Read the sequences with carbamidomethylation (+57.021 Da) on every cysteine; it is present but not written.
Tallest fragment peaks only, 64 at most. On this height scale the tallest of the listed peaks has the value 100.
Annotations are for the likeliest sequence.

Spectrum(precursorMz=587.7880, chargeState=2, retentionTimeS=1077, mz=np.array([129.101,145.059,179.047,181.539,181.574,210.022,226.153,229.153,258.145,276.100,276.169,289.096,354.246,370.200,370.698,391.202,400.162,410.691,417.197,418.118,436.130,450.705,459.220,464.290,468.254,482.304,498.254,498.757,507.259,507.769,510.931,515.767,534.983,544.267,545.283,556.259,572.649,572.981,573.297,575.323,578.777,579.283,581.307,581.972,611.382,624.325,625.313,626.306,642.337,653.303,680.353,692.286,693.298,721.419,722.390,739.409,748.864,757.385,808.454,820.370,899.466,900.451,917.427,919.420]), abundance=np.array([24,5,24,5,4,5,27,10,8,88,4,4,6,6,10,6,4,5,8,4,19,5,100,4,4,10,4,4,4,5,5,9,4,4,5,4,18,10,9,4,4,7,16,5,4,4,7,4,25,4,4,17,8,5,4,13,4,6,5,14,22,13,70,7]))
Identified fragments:
ion	m/z
y1	179.047
y2	276.100
y3	436.130
y5	692.286
y6	820.370
y6^2+	410.691
y7	917.427
y7^2+	459.220
y8^2+	515.767
y9^2+	544.267
b2	145.059
b3	258.145
b6	611.382
b8	899.466
b9^2+	498.757
y3-H2O	418.118
y7-NH3^2+	450.705
b7-H2O	721.419
p-H2O^2+	578.777
p-NH3^2+	579.283
int PK	226.153
int QC	289.096
int PKK	354.246
int PKKQ	482.304
int KKQC	545.283
int PKKQC	642.337
Assignment: SGLPKKQCPC (prob. 0.99)
Share of listed intensity explained: 65% | Backbone bonds with an ion: 9 of 9 | Protein: C-X-C motif chemokine 17 (CXCL17, Q6UXB2) | Organism: Homo sapiens | Neutral mass: 1173.561 Da

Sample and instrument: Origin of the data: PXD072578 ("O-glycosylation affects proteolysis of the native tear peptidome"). Sample source (organism): Homo sapiens. Sample conditions: material: tear fluid; extract: endogenous peptides (10 kDa filtrate). Undigested sample; no protease applied. The instrument in this experiment was Orbitrap Eclipse; ions were fragmented by HCD.